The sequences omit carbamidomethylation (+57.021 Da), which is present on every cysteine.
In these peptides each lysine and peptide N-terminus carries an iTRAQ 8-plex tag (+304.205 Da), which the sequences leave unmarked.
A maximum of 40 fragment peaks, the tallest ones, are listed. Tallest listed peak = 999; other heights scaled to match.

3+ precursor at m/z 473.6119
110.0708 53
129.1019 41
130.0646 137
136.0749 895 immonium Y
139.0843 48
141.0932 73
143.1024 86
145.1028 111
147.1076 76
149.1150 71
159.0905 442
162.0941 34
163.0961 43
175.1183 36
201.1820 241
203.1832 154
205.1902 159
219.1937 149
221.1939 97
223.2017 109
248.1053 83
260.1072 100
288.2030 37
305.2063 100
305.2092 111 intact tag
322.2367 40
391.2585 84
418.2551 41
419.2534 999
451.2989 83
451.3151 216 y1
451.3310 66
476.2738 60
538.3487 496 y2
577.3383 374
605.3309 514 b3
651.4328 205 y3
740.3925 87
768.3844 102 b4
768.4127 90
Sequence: GQDYLSK
Match probability: 60%
Other candidates: NSGGFLSK isolated at M+1 (10%)
Neutral mass: 1417.814 Da

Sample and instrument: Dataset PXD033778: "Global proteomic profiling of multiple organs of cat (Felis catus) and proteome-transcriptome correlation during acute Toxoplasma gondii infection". The sample was sourced from Felis catus. Experimental condition: time: 7 days post-infection. Proteolysis was carried out with trypsin. Instrument of acquisition: TripleTOF 5600.